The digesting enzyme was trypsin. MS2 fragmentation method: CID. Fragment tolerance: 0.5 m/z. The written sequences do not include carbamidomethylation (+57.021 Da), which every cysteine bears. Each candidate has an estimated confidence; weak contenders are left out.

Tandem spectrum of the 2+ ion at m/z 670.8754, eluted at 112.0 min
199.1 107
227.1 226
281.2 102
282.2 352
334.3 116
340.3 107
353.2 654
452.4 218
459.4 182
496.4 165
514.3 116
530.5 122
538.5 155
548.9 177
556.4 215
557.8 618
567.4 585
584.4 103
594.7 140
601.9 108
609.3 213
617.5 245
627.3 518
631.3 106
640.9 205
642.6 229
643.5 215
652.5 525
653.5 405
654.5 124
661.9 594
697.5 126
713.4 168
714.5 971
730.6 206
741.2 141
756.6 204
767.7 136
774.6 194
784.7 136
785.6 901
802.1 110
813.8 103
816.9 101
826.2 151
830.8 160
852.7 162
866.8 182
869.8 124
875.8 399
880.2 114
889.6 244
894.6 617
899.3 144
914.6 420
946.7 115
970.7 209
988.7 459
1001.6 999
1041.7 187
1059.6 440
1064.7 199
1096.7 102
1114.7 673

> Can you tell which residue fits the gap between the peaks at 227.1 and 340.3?
For a gap of 113.2, the match is leucine or isoleucine (L/I), with residue mass 113.1.

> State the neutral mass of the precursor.
1339.736 Da [(m/z − 1.00728) × 2].

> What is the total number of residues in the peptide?
Length: 12 residues.

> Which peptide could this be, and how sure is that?
LLLSEAFDVAPR(+10)
Reliability: 99%

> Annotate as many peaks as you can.
  282.2 y2
  353.2 y3
  452.4 y4
  567.4 y5
  714.5 y6
  785.6 y7
  914.6 y8
  1001.6 y9
  1114.7 y10
  557.8 y10 2+
  227.1 b2
  340.3 b3
  556.4 b5
  627.3 b6
  774.6 b7
  889.6 b8
  988.7 b9
  1059.6 b10
  538.5 b5-H2O
  609.3 b6-H2O
  756.6 b7-H2O
  970.7 b9-H2O
  1041.7 b10-H2O
  199.1 a2
  661.9 parent-H2O 2+